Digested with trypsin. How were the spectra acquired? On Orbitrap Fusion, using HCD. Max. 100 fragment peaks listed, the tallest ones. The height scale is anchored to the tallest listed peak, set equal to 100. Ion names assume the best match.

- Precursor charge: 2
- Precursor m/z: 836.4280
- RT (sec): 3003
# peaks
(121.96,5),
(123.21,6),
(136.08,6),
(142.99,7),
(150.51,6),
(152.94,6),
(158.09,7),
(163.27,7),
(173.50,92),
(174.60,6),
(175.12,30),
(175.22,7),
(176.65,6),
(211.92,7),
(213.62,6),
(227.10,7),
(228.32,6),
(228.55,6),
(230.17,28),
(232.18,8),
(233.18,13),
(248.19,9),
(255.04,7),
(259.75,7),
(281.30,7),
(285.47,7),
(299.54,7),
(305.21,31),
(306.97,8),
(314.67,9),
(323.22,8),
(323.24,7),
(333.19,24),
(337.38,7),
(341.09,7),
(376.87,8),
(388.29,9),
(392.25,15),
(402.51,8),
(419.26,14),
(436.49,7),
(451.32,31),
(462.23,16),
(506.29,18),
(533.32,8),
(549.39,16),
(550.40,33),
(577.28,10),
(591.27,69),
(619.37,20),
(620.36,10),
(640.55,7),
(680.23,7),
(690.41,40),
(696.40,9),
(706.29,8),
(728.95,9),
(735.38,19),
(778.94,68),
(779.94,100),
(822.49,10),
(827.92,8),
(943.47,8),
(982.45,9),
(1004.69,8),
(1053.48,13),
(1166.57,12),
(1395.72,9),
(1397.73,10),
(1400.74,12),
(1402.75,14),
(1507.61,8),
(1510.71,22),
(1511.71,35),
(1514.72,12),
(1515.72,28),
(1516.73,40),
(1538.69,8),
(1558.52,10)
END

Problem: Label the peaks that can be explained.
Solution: 175.12 is y1 | 333.19 is y3 | 462.23 is y4 | 591.27 is y5 | 706.29 is y6 | 982.45 is y8 | 1053.48 is y9 | 1166.57 is y10 | 419.26 is b1 | 506.29 is b2 | 619.37 is b3 | 690.41 is b4 | 158.09 is y1-NH3 | 827.92 is precursor-NH3++ | 136.08 is immonium Y | 305.21 is tag ion

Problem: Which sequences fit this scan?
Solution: [TMTpro]-NSIAYLDEETGR [99%]

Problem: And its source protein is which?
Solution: Collagen alpha-2(I) chain (Col1a2, P02466), residues 1280 to 1291.

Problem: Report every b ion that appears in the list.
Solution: b1, b2, b3 and b4.

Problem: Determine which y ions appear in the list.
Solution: y1, y3, y4, y5, y6, y8, y9 and y10.

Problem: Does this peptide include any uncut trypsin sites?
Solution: None were missed.